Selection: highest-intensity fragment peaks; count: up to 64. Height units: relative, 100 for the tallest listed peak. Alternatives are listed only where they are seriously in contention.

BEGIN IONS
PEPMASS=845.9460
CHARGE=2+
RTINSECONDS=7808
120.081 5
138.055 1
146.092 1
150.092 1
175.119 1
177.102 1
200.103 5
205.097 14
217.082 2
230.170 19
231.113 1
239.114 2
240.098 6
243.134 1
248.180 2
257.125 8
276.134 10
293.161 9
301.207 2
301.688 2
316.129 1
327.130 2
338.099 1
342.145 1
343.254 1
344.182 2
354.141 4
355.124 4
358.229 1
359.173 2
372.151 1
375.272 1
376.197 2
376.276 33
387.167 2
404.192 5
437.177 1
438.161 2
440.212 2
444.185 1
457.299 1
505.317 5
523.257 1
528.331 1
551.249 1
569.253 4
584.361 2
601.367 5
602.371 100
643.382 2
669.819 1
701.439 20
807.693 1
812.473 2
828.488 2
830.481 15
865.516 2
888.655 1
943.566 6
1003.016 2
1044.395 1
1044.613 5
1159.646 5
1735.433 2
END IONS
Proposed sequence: FGAQQDTIEVPEK[TMT6plex] (0.99)
Modified residues: a TMT 6/10/11-plex tag on K13; Chemical formula: C72[13C]4H120N17[15N]O25; Monoisotopic mass: 1689.8777 Da; Explained intensity: 76%; Bonds covered: 11 of 12; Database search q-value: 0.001; Species: Homo sapiens
Peak identities:
376.276  y1
505.317  y2
602.371  y3
701.439  y4
830.481  y5
943.566  y6
1044.613  y7
1159.646  y8
205.097  b2
276.134  b3
404.192  b4
584.361  y3-H2O
812.473  y5-H2O
387.167  b4-NH3
177.102  a2
376.197  a4
200.103  int. AQ
217.082  int. DT
243.134  int. IE
257.125  int. QQ
344.182  int. TIE
372.151  int. QQD
120.081  immonium F
230.170  whole tag

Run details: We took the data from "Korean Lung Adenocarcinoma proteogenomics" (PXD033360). Sample source (organism): Homo sapiens. Recorded for this sample: material: lung tissue; clinical group: never-smoker lung adenocarcinoma without EGFR or ALK alteration; extract: tryptic peptides, high-pH reversed-phase fraction, global proteome; fraction: 12. The proteins had been digested by trypsin. Acquisition details: instrument Q Exactive, fragmentation HCD.